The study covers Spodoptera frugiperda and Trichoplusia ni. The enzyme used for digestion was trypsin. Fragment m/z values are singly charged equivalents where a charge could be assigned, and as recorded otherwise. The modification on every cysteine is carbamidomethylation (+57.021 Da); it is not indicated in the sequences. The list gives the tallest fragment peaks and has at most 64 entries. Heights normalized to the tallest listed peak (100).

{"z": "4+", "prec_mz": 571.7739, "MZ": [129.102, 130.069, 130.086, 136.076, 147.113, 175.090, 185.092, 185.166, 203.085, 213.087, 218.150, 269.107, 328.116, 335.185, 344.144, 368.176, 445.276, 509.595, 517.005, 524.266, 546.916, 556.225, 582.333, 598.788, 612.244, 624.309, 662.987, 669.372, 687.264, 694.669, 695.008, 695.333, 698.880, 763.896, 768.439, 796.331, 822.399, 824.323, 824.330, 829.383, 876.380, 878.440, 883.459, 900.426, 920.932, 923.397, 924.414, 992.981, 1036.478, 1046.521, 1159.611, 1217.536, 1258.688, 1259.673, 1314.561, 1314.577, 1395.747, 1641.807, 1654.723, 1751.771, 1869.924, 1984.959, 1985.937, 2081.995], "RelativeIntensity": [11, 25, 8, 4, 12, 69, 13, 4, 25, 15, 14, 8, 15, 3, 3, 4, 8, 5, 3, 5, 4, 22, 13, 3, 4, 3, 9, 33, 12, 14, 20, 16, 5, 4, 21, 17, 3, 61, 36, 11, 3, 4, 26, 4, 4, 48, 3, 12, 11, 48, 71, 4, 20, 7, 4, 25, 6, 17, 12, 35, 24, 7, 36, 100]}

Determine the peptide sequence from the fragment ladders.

Precursor m/z 571.7739, charge 4+, neutral mass 2283.066 Da.

The y ions, taken from the C-terminus, build up from water plus a proton (19.018):
y1 147.113: +128.095 = K
y2 218.150: +71.037 = A
y4 445.276: +227.126 = perhaps A + R, or L/I + N, or Q + V (order unknown)
y5 582.333: +137.057 = H
y6 669.372: +87.039 = S
y7 768.439: +99.067 = V
y8 883.459: +115.020 = D
y9 1046.521: +163.062 = Y
y10 1159.611: +113.090 = L/I
y11 1258.688: +99.077 = V
y12 1395.747: +137.059 = H
y14 1641.807: +246.060 = perhaps D + M (order unknown)
y16 1869.924: +228.117 = perhaps D + L/I, or E + V (order unknown)
y17 1984.959: +115.035 = D
y18 2081.995: +97.036 = P
Mass difference, last y ion to MH+: 202.08 = perhaps A + M, or D + S, or T + T (order unknown)

The steps fix [202.08]PD[228.117][246.060]HVLYDVSH[227.126]AK, where a mass stands for residues that they leave open. Each L may be isoleucine.

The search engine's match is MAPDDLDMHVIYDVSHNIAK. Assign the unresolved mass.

Gap 202.08 -> MA (202.078)
Gap 228.117 -> DL (228.111)
Gap 246.060 -> DM (246.067)
Gap 227.126 -> NI (227.127)
The whole peptide comes to 2283.066 Da, against 2283.066 measured.

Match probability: 0.99
Peaks accounted for: {"147.113": "y1", "218.150": "y2", "445.276": "y4", "582.333": "y5", "669.372": "y6", "335.185": "y6^2", "768.439": "y7", "883.459": "y8", "1046.521": "y9", "1159.611": "y10", "1258.688": "y11", "1395.747": "y12", "763.896": "y13^2", "509.595": "y13^3", "1641.807": "y14", "1869.924": "y16", "1984.959": "y17", "992.981": "y17^2", "2081.995": "y18", "694.669": "y18^3", "203.085": "b2", "129.102": "y1-18", "130.086": "y1-17", "175.090": "a2", "185.092": "PD-28 internal", "213.087": "PD internal", "269.107": "MH internal", "328.116": "PDD internal", "344.144": "DDL internal", "368.176": "MHV internal", "556.225": "PDDLD internal", "687.264": "PDDLDM internal", "136.076": "imm Y", "695.008": "y18^3 13C"}